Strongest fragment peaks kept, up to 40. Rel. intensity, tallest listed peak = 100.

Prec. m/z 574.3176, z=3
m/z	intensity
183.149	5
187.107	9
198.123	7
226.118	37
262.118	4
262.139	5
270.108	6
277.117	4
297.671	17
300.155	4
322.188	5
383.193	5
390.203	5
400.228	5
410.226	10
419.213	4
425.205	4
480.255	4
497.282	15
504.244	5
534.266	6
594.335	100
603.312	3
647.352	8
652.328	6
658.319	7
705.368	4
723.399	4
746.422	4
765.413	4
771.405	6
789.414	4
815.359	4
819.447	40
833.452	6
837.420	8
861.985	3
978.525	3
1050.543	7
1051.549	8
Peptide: SVVNFELLPQPPPQR (90%)
Formula: C79H125N21O22
Error: +0.1 ppm
Share of listed intensity explained: 73%
Backbone bonds with an ion: 6 of 14
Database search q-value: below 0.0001
Taxon: Chaetomium thermophilum
Stretches of unproven order: S1-V2, V3-L7, P9-Q10, P13-R15
Assignments: b2 at 187.107, internal PQ-CO at 198.123, internal PQ at 226.118, internal NF at 262.118, internal FE at 277.117, y5^2 at 297.671, b4-NH3 at 383.193, internal FEL at 390.203, y3 at 400.228, y7^2 at 410.226, y4-NH3 at 480.255, y4 at 497.282, internal NFEL at 504.244, y5 at 594.335, b6-H2O at 658.319, y6-NH3 at 705.368, b7-H2O at 771.405, b7 at 789.414, y7 at 819.447

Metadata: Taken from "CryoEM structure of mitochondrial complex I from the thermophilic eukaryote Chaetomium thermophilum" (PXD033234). The sample was obtained from Thermochaetoides thermophila. Protease for the digest: trypsin. Spectra from Orbitrap Fusion Lumos, fragmentation method HCD.